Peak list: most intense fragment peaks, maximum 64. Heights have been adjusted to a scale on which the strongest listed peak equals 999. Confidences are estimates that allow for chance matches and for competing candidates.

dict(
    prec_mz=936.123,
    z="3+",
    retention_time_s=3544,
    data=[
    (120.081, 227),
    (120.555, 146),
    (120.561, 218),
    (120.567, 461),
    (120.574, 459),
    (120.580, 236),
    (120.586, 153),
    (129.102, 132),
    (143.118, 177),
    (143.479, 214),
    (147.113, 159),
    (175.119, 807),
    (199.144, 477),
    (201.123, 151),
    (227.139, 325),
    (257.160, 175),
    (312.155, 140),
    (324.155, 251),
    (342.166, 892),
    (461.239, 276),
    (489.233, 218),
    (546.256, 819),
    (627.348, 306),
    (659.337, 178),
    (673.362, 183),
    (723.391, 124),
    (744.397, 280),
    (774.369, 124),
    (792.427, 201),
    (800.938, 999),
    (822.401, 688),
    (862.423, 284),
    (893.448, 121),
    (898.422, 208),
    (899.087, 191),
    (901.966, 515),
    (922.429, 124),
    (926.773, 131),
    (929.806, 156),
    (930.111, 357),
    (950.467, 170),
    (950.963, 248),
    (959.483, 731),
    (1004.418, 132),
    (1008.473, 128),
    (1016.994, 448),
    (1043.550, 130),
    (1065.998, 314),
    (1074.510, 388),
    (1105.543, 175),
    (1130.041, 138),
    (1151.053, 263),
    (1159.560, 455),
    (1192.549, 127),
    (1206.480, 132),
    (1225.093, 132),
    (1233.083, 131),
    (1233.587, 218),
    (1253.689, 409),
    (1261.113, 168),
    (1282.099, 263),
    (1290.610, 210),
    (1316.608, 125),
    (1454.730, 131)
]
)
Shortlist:
- (+26.02)-LSDFGLDDDSDLPEFNRFPPATRR | low
Fragment annotation:
* 800.94 = y13++
* 342.17 = b3
* 546.26 = b5
* 175.12 = y1
* 959.48 = y16++
* 822.40 = y21+++
* 901.97 = y15++
* 199.14 = a2
* 1159.56 = y20++
* 1016.99 = y17++
* 1074.51 = y18++
* 930.11 = parent-H2O+++
* 227.14 = b2
* 1066.00 = y18-NH3++
* 744.40 = y12++
* 461.24 = a4
* 1282.10 = y22-NH3++
* 1151.05 = y20-NH3++
* 324.16 = b3-H2O
* 950.96 = y16-NH3++
* 120.08 = immonium F
* 489.23 = b4
* 1290.61 = y22++
* 792.43 = y13-NH3++
* 659.34 = b6
* 950.47 = y16-H2O++
* 1004.42 = b9
* 1206.48 = b11
* 1008.47 = y17-NH3++
* 1316.61 = b23++
* 774.37 = b7
* 893.45 = y15-NH3++

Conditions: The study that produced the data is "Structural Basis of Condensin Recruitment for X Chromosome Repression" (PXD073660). Organism(s): Caenorhabditis elegans. Cleavage enzyme: trypsin. Which instrument? Orbitrap Ascend.